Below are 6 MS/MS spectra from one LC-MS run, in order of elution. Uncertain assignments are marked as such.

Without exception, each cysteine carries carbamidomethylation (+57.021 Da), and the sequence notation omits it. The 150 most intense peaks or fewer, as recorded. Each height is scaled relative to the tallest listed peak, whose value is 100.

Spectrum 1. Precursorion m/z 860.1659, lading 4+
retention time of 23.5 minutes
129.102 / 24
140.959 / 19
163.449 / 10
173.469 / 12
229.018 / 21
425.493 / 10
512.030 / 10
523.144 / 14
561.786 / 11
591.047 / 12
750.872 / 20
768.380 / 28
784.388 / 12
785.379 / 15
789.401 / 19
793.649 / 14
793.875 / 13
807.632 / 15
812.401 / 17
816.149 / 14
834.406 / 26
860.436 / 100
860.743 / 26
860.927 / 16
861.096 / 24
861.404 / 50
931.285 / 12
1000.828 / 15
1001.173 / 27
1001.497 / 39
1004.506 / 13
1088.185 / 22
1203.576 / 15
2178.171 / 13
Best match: not identified

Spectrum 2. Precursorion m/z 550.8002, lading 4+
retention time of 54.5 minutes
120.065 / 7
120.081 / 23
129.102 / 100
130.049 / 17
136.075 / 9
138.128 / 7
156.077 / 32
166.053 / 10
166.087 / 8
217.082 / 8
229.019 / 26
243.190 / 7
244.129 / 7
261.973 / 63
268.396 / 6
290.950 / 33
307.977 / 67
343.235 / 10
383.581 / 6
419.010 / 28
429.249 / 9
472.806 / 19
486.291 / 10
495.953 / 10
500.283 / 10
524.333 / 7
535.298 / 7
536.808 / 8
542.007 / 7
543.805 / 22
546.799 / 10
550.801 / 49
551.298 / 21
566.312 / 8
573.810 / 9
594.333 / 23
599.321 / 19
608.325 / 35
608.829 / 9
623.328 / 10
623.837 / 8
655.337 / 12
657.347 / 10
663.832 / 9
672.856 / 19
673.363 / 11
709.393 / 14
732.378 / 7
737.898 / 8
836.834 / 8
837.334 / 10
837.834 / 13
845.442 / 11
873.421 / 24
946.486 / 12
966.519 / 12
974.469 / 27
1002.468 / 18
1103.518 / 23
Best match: KGRSAINEVVTREYTINIH
Conf.: high, 90%
Other candidates: n/a
Modified residues: none | Chemical formula: C95H158N30O30 | Bonds covered: 7 of 18
Ions assigned:
y1 +H	156.077
y9^2+	573.810
y10^2+ +V	623.328
y11^2+ +V	672.856
b4	429.249
b14^3+	535.298
b17^2+ +TIN	966.519
parent^4+	550.801
Imm-Y	136.075
y11^2+ iso1	673.363

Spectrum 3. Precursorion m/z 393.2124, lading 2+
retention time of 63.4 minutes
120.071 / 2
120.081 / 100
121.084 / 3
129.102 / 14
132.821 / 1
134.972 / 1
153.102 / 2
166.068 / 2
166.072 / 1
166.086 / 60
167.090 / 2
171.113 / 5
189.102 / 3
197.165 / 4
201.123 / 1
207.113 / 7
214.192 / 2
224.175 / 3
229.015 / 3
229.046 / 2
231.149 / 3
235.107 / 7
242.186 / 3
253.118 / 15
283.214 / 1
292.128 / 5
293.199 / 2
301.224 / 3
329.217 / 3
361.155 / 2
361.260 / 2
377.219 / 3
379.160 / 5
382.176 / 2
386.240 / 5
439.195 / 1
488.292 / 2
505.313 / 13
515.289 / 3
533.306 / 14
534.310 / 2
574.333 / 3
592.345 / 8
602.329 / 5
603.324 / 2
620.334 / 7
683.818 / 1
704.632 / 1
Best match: KLSGFSF
Conf.: high, 85%
Other candidates: n/a
Modified residues: none | Chemical formula: C38H56N8O10 | Bonds covered: 5 of 6
Ions assigned:
y1 +F	166.086
y2 +S	253.118
b2 +KL	242.186
b3 +S	329.217
b4 +G	386.240
b5 +F	533.306
b6 +S	620.334
y2-18	235.107
y3-18	382.176
y4-18	439.195
b2-18	224.175
b6-18	602.329
a2	214.192
a3	301.224
a5	505.313
a6	592.345
int. LS	201.123
int. SGF	292.128
int. SGFS	379.160
Imm-F	120.081
Imm-F iso1	121.084
y1 iso1	167.090
b5 iso1	534.310

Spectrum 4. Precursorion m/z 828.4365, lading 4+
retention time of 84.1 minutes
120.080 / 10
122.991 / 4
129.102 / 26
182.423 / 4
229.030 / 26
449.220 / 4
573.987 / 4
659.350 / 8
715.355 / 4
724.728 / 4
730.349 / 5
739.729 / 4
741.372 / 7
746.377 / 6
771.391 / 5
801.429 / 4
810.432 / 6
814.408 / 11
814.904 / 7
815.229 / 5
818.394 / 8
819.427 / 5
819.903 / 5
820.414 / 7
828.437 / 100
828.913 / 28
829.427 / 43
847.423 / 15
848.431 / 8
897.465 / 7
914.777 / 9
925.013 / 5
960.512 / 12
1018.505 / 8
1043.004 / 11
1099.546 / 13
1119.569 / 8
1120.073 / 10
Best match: KNFGVEKIPQSHIQQICETILTSGENLAR
Conf.: low, 60%
Other candidates: n/a
Ions assigned:
y6	659.350
y7 +S	746.377
y8 +T	847.423
y9 +L	960.512
b19^2+	1119.569
parent^4+	828.437
Imm-F	120.080
y8 iso1	848.431
b19^2+ iso1	1120.073

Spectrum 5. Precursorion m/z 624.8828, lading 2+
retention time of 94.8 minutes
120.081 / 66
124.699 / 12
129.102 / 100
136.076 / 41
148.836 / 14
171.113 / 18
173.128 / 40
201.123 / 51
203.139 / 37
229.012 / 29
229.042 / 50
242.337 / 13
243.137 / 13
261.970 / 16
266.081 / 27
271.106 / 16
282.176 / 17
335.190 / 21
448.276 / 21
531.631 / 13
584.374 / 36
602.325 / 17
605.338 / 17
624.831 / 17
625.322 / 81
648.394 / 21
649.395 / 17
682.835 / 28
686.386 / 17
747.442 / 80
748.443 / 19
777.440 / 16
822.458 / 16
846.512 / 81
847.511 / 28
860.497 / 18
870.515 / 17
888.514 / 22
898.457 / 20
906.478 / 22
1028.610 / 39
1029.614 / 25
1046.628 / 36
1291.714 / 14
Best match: KLLTQYVLSLA
Conf.: high, 90%
Other candidates: n/a
Modified residues: none | Chemical formula: C59H101N13O16 | Bonds covered: 4 of 10
Ions assigned:
y2 +LA	203.139
b5	584.374
b6 +Y	747.442
b7 +V	846.512
b9 +LS	1046.628
b9-18	1028.610
Imm-Y	136.076
b6 iso1	748.443
b7 iso1	847.511
b9-18 iso1	1029.614
Further peaks fit a co-eluting peptide: KKTSQIGESFEEILEETVISTK, charge 4, m/z 624.83; its peaks: y3 335.190, y4 448.276, y6 648.394, y7 777.440, y8 906.478

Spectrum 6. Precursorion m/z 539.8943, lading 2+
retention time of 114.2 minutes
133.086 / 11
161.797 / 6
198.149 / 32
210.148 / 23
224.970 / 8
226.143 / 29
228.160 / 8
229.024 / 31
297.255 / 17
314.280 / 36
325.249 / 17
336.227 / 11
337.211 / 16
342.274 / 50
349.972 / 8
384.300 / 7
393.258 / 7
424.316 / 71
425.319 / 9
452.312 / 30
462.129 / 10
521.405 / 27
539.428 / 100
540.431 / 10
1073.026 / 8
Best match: no confident match

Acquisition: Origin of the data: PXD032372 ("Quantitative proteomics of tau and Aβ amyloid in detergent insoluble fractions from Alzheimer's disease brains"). The sample comes from Homo sapiens. Sarkosyl-insoluble pellets from frontal cortex of Alzheimer's disease brains were analysed by quantitative proteomics to measure amyloid-beta and tau peptides and their modifications. All runs are from AD brains; there is no control group. Experimental condition: material: frontal cortex; clinical group: Alzheimer's disease. For digestion, Lys-N was used. Setup: Orbitrap Eclipse, HCD.